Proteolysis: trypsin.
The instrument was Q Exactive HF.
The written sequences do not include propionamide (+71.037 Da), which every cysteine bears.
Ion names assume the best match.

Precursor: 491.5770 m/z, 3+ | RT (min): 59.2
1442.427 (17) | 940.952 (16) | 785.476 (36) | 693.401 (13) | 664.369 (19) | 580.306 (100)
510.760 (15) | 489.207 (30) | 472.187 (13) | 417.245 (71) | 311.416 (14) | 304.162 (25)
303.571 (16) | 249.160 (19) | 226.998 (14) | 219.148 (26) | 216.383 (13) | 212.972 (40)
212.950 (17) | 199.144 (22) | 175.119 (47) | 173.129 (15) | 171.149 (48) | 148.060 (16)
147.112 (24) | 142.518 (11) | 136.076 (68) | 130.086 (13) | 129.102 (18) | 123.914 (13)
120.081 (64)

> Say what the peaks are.
175.119 = y(1), 304.162 = y(2), 417.245 = y(3), 580.306 = y(4), 693.401 = y(5), 489.207 = internal-PYNN, 136.076 = Imm-Y

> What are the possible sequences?
QYPYNNLYLER (0.99)

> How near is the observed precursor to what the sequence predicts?
A theoretical m/z of 491.5771 puts the error at -0.3 ppm.

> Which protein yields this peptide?
NADH dehydrogenase [ubiquinone] 1 beta subcomplex subunit 8, mitochondrial (NDUFB8, Q02372), residues 160 to 170; the same sequence is also encoded elsewhere (other genes: 1).